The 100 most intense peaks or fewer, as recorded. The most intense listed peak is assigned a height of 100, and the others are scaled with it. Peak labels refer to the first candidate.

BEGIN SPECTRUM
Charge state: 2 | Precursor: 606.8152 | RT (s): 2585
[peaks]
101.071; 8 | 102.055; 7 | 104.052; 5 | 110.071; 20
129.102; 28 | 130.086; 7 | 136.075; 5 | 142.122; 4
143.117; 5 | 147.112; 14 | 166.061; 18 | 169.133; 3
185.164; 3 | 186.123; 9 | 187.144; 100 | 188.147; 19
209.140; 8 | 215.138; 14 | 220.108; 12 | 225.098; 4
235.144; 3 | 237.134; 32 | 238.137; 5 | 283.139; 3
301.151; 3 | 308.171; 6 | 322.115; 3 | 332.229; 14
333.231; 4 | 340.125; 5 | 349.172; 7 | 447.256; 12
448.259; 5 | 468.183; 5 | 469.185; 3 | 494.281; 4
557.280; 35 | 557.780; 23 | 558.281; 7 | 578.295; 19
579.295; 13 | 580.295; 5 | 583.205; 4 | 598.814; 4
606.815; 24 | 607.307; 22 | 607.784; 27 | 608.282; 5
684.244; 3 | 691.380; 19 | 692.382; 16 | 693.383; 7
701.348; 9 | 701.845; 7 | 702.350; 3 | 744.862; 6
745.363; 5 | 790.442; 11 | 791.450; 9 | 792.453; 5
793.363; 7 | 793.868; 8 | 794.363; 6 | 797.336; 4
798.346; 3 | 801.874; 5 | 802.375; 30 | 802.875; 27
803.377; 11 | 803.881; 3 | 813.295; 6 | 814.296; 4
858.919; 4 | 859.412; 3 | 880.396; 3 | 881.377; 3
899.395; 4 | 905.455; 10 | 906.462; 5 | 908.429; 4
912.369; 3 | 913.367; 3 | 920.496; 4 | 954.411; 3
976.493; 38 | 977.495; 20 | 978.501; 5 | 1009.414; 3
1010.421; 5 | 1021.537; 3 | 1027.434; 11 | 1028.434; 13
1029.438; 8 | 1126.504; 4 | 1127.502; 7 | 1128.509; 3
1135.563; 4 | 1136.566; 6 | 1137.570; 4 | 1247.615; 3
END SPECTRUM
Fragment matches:
147.112,y1
349.172,y3
905.455,y8
976.493,y9
557.280,y10++
237.134,b2
308.171,b3
129.102,y1-H2O
130.086,y1-NH3
209.140,a2
606.815,precursor++
110.071,immonium H
238.137,b2 iso1
557.780,y10++ iso1
558.281,y10++ iso2
906.462,y8 iso1
977.495,y9 iso1
978.501,y9 iso2
Ranked matches:
- VHADLNTLSDK | 0.99
Modifications: none
Formula: C51H85N15O19
Calculated monoisotopic mass: 1211.6146 Da
Error: +1.0 ppm
Neutral mass: 1211.616 Da
Residues the ladder does not order: D4-L8, S9-D10
Likely co-fragmented peptide: TIDSHQDTEVLMDGKK/3 at m/z 606.30, with b2 215.138, y3 332.229, y4 447.256, y5 578.295, y6 691.380, y7 790.442, b7 797.336, b9 1027.434, b10 1126.504, y10 1135.563

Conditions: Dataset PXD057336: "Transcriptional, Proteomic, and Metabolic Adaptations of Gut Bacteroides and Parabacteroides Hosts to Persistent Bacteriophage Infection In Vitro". Digestion was done with trypsin. Peptides were fragmented with HCD and the spectra were recorded on Orbitrap Exploris 480.